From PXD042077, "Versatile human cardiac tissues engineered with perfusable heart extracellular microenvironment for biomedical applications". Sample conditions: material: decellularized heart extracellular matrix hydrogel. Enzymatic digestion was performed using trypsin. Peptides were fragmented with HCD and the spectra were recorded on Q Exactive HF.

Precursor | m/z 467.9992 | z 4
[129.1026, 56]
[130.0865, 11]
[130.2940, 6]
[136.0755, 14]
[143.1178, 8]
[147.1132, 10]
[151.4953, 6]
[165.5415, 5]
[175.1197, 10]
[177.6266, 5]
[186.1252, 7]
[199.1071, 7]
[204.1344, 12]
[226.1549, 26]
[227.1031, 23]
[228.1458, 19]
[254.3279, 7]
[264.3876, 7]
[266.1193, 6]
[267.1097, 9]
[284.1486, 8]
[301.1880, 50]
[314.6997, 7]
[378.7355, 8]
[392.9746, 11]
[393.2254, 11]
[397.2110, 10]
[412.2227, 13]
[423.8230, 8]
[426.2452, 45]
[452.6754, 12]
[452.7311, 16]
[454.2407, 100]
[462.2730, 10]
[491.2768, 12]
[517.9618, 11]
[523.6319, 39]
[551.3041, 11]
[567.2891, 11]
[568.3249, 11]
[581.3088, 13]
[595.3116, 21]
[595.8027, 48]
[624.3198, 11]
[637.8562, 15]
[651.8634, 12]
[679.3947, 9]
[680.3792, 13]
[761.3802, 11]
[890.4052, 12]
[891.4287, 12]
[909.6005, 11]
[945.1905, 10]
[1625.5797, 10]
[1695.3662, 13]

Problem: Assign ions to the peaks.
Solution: 454.2407 is b4; 129.1026 is y1-18; 301.1880 is y3; 595.8027 is y10^2; 426.2452 is a4; 226.1549 is PK internal; 227.1031 is PE internal; 595.3116 is b10^2; 228.1458 is b2; 680.3792 is y6; 412.2227 is y4-18; 204.1344 is y2; 651.8634 is b11^2; 761.3802 is PEFHIH internal; 130.0865 is y1-17; 624.3198 is PEFHI internal; 567.2891 is y5; 551.3041 is b5; 147.1132 is y1; 397.2110 is b10^3; 679.3947 is b6; 267.1097 is HE internal; 284.1486 is y5^2; 199.1071 is PE-28 internal; 186.1252 is y2-18

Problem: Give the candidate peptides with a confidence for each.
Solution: RAPEPKPEFHIHEPGK [0.99]